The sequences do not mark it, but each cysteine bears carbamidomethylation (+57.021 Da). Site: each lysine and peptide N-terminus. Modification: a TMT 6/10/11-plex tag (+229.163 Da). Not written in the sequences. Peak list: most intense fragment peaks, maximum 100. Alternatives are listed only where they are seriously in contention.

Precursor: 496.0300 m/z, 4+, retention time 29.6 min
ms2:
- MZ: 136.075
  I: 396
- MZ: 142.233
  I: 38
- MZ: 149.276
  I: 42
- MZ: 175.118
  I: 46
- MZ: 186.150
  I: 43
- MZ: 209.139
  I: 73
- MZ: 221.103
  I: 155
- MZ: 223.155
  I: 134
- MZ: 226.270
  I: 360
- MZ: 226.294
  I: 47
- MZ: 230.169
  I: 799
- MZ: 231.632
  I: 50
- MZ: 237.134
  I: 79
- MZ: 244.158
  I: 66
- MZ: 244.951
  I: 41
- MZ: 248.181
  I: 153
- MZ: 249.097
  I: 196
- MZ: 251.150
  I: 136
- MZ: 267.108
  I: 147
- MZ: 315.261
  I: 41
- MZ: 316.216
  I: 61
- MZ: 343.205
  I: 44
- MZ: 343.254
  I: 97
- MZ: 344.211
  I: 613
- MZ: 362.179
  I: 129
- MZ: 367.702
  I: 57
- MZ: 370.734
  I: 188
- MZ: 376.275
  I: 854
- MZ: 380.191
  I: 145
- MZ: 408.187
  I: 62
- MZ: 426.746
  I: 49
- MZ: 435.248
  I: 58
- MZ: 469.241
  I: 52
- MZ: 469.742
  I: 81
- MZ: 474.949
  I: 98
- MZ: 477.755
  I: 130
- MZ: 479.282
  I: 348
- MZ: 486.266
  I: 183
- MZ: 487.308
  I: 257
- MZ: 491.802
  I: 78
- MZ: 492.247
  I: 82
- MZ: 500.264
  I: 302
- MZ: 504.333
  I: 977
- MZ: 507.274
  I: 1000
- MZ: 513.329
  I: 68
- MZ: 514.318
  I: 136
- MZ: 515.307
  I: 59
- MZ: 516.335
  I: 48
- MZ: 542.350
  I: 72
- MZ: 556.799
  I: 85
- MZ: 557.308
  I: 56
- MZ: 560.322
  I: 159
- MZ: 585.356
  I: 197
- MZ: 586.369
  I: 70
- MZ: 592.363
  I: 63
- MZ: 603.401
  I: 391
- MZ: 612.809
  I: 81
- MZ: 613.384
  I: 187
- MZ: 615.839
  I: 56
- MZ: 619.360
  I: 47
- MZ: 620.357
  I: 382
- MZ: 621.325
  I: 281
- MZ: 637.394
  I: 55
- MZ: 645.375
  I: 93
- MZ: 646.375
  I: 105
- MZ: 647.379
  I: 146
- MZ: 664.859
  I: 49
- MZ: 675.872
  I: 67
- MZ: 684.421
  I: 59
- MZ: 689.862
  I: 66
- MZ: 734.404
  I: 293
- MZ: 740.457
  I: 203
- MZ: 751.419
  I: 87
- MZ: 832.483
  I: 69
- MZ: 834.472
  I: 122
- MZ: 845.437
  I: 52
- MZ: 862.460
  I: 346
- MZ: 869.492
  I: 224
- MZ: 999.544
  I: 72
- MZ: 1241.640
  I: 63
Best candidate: NYLNQHIEHVQK (confident)
Calculated monoisotopic mass: 1980.0947 Da
Error: -1.9 ppm
Share of listed intensity explained: 73%
Backbone bonds with an ion: 11 of 11
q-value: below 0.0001
Protein match: DNA excision repair protein ERCC-5 (ERCC5, P28715)
Protein positions: 241-252
Protein's organism: Homo sapiens
Observed mass: 1980.091 Da
Order not shown by the fragments: none
What each peak is: {"507.274": "b2", "504.333": "y2", "376.275": "y1", "230.169": "cleaved tag", "344.211": "b1", "136.075": "imm. Y", "603.401": "y3", "620.357": "b3", "479.282": "a2", "862.460": "b5", "500.264": "b6 2+", "734.404": "b4", "621.325": "b8 2+", "487.308": "y2-NH3", "869.492": "y5", "740.457": "y4", "249.097": "internal EH-H2O", "370.734": "y4 2+", "560.322": "y7 2+", "267.108": "internal EH", "380.191": "internal HIE", "251.150": "internal HI", "223.155": "internal HI-CO", "362.179": "internal HIE-H2O", "556.799": "b7 2+", "612.809": "b8-NH3 2+", "237.134": "internal HV", "491.802": "y6 2+", "209.139": "internal HV-CO", "586.369": "y3-NH3", "689.862": "b9 2+", "244.158": "y2-NH3 2+", "1241.640": "b8", "592.363": "a3", "316.216": "a1", "435.248": "y5 2+", "615.839": "y8-NH3 2+", "845.437": "b5-NH3", "426.746": "y5-NH3 2+"}

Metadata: The sample was taken from Homo sapiens. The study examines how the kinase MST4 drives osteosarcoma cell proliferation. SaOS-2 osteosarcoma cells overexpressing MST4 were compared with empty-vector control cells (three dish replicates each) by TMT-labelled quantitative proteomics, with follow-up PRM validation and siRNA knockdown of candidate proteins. Sample conditions: strain: SaOS-2; material: osteosarcoma cells; tmt mix: MST4 overexpression and empty vector control, three replicates each. Protein cleavage by trypsin. Spectra were recorded on Orbitrap Fusion using HCD fragmentation.